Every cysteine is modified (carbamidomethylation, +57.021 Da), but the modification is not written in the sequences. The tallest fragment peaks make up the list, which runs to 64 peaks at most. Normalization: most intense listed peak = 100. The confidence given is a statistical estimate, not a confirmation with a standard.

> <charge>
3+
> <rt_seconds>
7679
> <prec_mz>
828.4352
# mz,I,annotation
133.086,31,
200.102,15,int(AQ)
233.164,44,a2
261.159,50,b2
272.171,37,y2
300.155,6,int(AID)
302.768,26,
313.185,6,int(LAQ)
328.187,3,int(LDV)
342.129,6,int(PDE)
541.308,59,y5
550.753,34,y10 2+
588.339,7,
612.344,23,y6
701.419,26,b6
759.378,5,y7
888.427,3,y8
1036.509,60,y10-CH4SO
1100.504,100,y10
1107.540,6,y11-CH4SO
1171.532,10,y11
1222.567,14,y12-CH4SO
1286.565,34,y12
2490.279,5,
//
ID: LFILDVLAQAIDAPDEM(+15.99)APTAPR
Match probability: 0.90
Chemical formula: C111H179N27O35S | Calculated mass: 2482.2778 Da | Intensity explained: 89% | Backbone bonds with an ion: 10 of 22 | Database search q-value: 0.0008 | Precursor neutral mass: 2482.284 Da | Order not fixed by the main ion series: L1-F2, I3-V6, L7-I11, P14-D15, P19-A21, P22-R23

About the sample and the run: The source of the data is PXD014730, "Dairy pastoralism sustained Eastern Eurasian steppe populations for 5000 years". Sample details: organism: Homo sapiens (ancient); material: dental calculus; extract: demineralized, SP3 protein extraction. Peptides were generated by digestion with trypsin. Data were collected on Q Exactive.